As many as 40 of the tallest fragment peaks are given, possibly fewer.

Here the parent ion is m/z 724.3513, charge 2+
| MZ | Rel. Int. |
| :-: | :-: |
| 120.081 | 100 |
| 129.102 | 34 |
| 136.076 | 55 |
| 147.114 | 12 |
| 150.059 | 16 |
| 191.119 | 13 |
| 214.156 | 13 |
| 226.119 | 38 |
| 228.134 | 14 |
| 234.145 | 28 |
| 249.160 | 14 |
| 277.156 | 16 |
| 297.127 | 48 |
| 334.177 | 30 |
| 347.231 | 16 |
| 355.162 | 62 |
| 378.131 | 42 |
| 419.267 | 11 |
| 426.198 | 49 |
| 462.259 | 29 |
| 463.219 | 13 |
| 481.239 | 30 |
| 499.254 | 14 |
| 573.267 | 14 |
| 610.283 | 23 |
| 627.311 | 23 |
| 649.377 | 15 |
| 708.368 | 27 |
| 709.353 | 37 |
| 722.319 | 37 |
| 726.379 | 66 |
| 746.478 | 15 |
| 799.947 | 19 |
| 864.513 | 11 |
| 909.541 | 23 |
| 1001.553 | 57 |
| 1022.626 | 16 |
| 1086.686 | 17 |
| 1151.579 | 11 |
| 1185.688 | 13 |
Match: QVGNVEVPQEAFM, 90%
Modifications: none | Chemical formula: C63H98N16O21S | Monoisotopic mass: 1446.6813 Da | Error: +4.6 ppm | Matched intensity: 50% | Bonds covered: 5 of 12 | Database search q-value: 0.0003 | Organism: Cellulophaga lytica | Neutral mass: 1446.688 Da
Matched peaks: 150.059 y1, 297.127 y2, 722.319 y6, 228.134 b2, 627.311 b6, 726.379 b7, 1151.579 b11, 481.239 b5-NH3, 610.283 b6-NH3, 708.368 b7-H2O, 709.353 b7-NH3, 355.162 int(PQE), 426.198 int(PQEA), 573.267 int(PQEAF), 120.081 imm. F

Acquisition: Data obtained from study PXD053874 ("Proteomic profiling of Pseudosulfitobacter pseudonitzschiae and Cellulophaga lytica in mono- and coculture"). The study's record names Cellulophaga lytica and Pseudosulfitobacter pseudonitzschiae. Sample conditions: material: cells from agar colonies; medium: RMAR agar (1.2% agar). Protease for the digest: trypsin. Instrument: Orbitrap Exploris 480; fragmentation: HCD.